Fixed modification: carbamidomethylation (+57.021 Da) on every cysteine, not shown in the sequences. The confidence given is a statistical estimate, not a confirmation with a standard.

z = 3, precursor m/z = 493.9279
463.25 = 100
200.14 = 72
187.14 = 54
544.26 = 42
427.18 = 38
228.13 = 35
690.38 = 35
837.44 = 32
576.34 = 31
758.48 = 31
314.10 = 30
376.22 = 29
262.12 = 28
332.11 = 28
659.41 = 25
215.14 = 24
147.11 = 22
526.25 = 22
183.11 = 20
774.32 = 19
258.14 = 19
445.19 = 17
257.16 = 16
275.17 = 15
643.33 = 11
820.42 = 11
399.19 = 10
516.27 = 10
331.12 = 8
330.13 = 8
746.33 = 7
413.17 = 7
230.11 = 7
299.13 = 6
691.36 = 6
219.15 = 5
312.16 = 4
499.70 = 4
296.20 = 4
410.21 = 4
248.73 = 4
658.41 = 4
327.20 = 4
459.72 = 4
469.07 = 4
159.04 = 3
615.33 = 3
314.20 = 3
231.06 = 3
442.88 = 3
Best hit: VN(+0.98)DTIVFNISTQK (0.98)
Chemical formula: C65H106N16O23
Error: +0.1 ppm
Cleavages seen: 9 of 12
Taxon: Caenorhabditis elegans
Identified fragments: y1+ at 147.11, y2+ at 275.17, y3+ at 376.22, y4+ at 463.25, y5+ at 576.34, y6+ at 690.38, y7+ at 837.44, b3+ at 330.13, b5+ at 544.26, b6+ at 643.33, y2-H2O+ at 257.16, y2-NH3+ at 258.14, y7-NH3+ at 820.42, b4-H2O+ at 413.17, b5-H2O+ at 526.25, a5+ at 516.27, TI-CO internal at 187.14, NI-CO internal at 200.14, TI internal at 215.14, NI internal at 228.13, TQ internal at 230.11, N(+0.98)D internal at 231.06, FN internal at 262.12, TIV-H2O internal at 296.20, N(+0.98)DT-H2O internal at 314.10, TIV internal at 314.20, N(+0.98)DT internal at 332.11, N(+0.98)DTI internal at 445.19

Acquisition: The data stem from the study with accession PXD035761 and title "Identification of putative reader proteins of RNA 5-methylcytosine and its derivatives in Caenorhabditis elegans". The sample under study is from Caenorhabditis elegans. Recorded for this sample: material: whole worm lysate, RNA bait pulldown; time: gravid adult; medium: NGM plates with E. coli HB101. Protease for the digest: trypsin. Mass spectrometer used: Q Exactive. Charge deconvolution was applied to those fragments whose charge was readable.